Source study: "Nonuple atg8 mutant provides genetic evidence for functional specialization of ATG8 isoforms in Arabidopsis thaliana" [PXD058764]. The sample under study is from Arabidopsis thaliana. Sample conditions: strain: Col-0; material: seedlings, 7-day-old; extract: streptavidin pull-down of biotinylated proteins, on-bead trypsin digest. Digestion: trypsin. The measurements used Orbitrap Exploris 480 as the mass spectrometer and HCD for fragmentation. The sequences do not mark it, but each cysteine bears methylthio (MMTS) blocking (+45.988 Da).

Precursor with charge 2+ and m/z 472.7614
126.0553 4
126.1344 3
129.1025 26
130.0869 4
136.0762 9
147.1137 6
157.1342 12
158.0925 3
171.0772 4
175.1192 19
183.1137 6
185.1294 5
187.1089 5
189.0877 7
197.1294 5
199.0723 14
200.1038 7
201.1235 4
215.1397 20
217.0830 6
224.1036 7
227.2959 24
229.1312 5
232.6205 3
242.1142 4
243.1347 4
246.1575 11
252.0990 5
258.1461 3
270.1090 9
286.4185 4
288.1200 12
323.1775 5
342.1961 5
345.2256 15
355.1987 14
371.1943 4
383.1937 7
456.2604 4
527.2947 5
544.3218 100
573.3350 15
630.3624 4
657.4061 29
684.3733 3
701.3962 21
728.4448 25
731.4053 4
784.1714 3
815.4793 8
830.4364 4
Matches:
1. ESAIAQVAR 0.99
Modified residues: none
Elemental formula: C39H69N13O14
Calculated monoisotopic mass: 943.5087 Da
Mass error: -0.5 ppm
Share of listed intensity explained: 57%
Bonds covered: 7 of 8
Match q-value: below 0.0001
Observed mass: 943.508 Da
Order not shown by the fragments: A5-Q6
Peak labels:
- y1+, 175.12
- y2+, 246.16
- y3+, 345.23
- y5+, 544.32
- y6+, 657.41
- y7+, 728.44
- y8+, 815.48
- b2+, 217.08
- b3+, 288.12
- y1-NH3+, 158.09
- y2-NH3+, 229.13
- y4-NH3+, 456.26
- y5-NH3+, 527.29
- b2-H2O+, 199.07
- b3-H2O+, 270.11
- b4-H2O+, 383.19
- a2+, 189.09
- int AI-CO, 157.13
- int AI, 185.13
- int AQ, 200.10